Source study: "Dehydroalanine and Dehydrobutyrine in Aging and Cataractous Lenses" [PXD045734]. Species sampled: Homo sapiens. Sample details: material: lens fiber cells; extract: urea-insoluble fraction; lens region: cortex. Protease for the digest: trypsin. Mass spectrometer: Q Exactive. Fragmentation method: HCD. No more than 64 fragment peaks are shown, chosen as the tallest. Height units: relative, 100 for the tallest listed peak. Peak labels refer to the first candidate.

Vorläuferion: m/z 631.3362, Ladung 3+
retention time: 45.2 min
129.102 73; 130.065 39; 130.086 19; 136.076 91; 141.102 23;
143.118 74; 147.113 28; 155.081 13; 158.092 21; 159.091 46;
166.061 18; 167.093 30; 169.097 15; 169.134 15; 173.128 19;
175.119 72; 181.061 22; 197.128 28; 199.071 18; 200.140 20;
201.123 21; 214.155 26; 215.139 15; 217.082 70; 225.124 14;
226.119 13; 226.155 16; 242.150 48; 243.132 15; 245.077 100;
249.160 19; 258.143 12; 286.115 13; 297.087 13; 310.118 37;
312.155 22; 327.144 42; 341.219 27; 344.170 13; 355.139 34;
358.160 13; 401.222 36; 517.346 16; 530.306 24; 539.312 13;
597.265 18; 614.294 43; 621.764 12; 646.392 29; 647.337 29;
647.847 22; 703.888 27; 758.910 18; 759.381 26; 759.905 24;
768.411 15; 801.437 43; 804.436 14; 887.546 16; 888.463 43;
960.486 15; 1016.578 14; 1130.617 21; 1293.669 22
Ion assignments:
147.113,y1
517.346,y4
646.392,y5
887.546,y7
1016.578,y8
1130.617,y9
1293.669,y10
647.337,y10^2
703.888,y11^2
245.077,b2
358.160,b3
129.102,y1-H2O
130.086,y1-NH3
200.140,y3-NH3^2
758.910,y12-H2O^2
217.082,a2
136.076,imm(Y)
Possible identities:
* DEIQLYNEQIETLRK (prob. 99%)
Precursor error: +9.5 ppm
Explained intensity: 33%
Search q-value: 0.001
Source protein: Filensin (BFSP1, Q12934)
Position in protein: 262-276
Cleavage: one end was not made by the enzyme